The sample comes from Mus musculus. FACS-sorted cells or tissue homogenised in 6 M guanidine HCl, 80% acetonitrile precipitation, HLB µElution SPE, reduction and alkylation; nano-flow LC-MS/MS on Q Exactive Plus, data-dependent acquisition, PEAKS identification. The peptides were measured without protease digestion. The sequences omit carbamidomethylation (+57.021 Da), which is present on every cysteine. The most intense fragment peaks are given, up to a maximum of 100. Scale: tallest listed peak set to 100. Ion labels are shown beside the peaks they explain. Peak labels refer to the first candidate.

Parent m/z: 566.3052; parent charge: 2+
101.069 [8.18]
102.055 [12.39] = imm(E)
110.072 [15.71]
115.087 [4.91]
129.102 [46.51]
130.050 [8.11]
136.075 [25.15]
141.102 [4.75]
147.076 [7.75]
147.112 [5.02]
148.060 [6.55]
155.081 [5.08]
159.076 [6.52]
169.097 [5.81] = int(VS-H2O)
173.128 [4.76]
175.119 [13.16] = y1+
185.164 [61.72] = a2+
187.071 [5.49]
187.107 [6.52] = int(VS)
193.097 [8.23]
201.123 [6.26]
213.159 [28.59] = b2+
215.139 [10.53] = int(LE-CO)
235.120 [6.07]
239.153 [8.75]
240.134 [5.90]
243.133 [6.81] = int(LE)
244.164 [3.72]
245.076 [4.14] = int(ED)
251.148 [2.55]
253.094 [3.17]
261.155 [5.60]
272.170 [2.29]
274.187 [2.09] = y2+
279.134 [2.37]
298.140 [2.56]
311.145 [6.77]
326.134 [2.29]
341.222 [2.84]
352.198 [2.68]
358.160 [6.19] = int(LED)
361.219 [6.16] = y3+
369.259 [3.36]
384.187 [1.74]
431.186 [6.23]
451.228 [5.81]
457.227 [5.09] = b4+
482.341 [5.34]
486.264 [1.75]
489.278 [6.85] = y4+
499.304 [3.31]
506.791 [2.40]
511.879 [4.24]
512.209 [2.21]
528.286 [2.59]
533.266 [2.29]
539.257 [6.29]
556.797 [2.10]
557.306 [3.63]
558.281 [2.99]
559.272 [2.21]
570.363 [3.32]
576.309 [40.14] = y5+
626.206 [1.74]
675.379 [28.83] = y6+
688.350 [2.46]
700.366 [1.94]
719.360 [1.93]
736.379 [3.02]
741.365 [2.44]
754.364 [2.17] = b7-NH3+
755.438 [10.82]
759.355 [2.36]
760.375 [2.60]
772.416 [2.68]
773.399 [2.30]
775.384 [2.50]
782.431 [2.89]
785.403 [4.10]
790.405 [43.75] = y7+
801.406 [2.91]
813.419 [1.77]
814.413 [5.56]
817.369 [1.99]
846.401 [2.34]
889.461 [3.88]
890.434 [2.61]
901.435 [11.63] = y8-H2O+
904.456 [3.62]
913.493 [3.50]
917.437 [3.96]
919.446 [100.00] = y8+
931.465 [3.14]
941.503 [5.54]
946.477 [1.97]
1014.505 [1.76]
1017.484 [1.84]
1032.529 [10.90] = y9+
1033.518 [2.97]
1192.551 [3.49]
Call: VLEDVSQSVR (prob. 99%)
Elemental formula: C47H82N14O18; Calculated mass: 1130.5932 Da; Precursor mass error: +2.4 ppm; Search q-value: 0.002; From protein: Synemin (Synm, Q70IV5); Organism: Mus musculus